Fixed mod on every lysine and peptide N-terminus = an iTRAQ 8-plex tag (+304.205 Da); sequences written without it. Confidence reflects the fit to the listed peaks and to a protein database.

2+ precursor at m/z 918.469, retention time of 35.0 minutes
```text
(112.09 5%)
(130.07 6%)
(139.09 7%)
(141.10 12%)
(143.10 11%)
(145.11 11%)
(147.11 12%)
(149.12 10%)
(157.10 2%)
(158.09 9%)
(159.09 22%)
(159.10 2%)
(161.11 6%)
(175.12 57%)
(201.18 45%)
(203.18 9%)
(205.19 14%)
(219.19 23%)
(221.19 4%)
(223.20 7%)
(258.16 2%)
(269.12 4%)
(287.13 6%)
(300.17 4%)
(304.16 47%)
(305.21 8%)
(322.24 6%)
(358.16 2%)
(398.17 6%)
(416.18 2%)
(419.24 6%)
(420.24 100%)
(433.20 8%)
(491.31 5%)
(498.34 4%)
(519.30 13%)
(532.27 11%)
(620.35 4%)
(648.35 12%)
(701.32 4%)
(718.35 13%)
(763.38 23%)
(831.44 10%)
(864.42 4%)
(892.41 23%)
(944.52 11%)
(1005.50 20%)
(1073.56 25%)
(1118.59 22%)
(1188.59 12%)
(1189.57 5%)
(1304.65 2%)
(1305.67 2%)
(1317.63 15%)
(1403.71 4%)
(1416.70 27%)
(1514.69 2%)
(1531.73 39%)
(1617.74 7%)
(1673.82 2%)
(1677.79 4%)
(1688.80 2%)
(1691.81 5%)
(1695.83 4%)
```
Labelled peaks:
y_1: 175.12
y_2: 304.16
y_3: 433.20
y_4: 532.27
y_5: 718.35
y_6: 831.44
y_7: 944.52
y_8: 1073.56
y_9: 1188.59
y_10: 1317.63
y_11: 1416.70
b_1: 420.24
b_2: 519.30
b_3: 648.35
b_4: 763.38
b_5: 892.41
b_6: 1005.50
b_7: 1118.59
b_8: 1304.65
y_1-NH3: 158.09
y_2-NH3: 287.13
y_3-NH3: 416.18
y_5-NH3: 701.32
a_2: 491.31
a_3: 620.35
a_5: 864.42
internal LW: 300.17
internal DEI: 358.16
imm. R-NH3: 112.09
imm. W: 159.09
tag ion: 305.21
Proposed sequence: DVEDEILWVEER
Reliability: 0.99
PTMs: only the fixed ones
Formula: C74[13C]7H126N19[15N]O28
Matched intensity: 65%
Backbone bonds with an ion: 11 of 11
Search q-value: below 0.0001
Species: Acanthochromis polyacanthus
Observed mass: 1834.923 Da
Order taken from the database: none

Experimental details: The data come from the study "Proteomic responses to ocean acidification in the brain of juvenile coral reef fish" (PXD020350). Source species: Acanthochromis polyacanthus. Whole brain proteins from AllPrep flow-through, acetone precipitated, urea lysis, trypsin digestion, Sep-Pak desalting, iTRAQ 8-plex labelling of pooled samples, SCX fractionation into 15 fractions, nanoLC-MS/MS on Q Exactive HF, positive mode, top-10 HCD, three technical replicates. Sample details: material: whole brain; time: juvenile, 5 weeks old; extract: protein, tryptic peptides, SCX fractionated; mixed channels: control and elevated CO2 (short-term, long-term, inter-generational) for sensitive and tolerant parental phenotypes. Enzymatic digestion was performed using trypsin. The measurements were made on Q Exactive HF.